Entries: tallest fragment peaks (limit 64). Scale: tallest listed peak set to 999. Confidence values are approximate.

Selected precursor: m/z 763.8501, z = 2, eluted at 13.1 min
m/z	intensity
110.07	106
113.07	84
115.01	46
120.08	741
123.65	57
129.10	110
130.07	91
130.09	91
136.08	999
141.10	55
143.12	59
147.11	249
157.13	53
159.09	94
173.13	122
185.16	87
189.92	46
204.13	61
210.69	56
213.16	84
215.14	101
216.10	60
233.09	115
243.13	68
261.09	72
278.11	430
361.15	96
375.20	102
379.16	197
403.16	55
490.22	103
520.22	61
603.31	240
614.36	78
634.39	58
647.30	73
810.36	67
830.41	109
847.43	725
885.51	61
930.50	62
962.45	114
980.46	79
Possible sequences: {"YNTWDPFLD(+57.02)NGK": "50%", "none of these": "50%"}
Measured neutral mass: 1525.686 Da
Peak identities:
ion	m/z
immonium Y	136.08
immonium F	120.08
y7	847.43
b2	278.11
y1	147.11
y5	603.31
b3	379.16
y8	962.45
y1-H2O	129.10
y7-NH3	830.41
y4	490.22
b3-H2O	361.15
immonium W	159.09
y1-NH3	130.09
b2-NH3	261.09
y2	204.13
internal NT	216.10
internal TWD	403.16

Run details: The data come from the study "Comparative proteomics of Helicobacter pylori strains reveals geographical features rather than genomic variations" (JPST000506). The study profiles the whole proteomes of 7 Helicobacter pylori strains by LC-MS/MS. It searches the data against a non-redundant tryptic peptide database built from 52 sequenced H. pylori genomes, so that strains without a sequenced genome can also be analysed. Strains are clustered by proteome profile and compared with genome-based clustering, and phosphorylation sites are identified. Sample conditions: organism: Helicobacter pylori. Enzyme: trypsin.